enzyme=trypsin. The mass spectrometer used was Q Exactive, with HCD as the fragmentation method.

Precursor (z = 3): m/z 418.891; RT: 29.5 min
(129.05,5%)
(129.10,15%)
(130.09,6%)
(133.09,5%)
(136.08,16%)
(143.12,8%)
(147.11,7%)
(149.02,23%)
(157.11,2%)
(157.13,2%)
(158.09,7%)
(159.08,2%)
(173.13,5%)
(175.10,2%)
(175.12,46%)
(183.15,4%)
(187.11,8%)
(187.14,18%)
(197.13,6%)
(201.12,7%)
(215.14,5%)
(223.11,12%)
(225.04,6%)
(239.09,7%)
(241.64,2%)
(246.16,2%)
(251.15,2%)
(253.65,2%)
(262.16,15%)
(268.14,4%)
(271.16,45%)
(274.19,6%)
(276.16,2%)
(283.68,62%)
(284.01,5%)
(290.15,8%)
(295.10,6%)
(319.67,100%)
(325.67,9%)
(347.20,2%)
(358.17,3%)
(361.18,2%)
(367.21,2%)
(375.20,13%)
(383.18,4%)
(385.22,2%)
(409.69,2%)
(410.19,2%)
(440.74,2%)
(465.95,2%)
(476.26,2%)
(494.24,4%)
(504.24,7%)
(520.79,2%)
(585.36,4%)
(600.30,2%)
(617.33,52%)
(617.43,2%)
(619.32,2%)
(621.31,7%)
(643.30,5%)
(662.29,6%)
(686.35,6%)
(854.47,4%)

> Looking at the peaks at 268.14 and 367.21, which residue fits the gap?
Delta = 99.07; match: valine (V) (residue mass 99.07).

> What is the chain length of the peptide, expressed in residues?
10 residues long.

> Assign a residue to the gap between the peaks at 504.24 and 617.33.
Gap: 113.09 | Match: leucine or isoleucine (L/I) | Residue mass: 113.08

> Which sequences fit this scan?
(pyro)-QRVRDLEAER, probability 99%

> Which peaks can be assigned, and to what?
ion	m/z
y1-H2O	157.11
y1-NH3	158.09
b3-H2O^2+	175.10
y1	175.12
b4-NH3^2+	253.65
b4^2+	262.16
b2	268.14
b5^2+	319.67
y3-NH3	358.17
b3	367.21
y3	375.20
internal RDL	385.22
b7^2+	440.74
b8^2+	476.26
y4	504.24
y5-NH3	600.30
y5	617.33
b5-NH3	621.31

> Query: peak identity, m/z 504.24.
The ion y4 gives the peak at m/z 504.24; it corresponds to the last 4 residues (EAER), charge 1+.

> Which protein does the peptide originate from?
Filensin (BFSP1, Q12934), residues 97 to 106.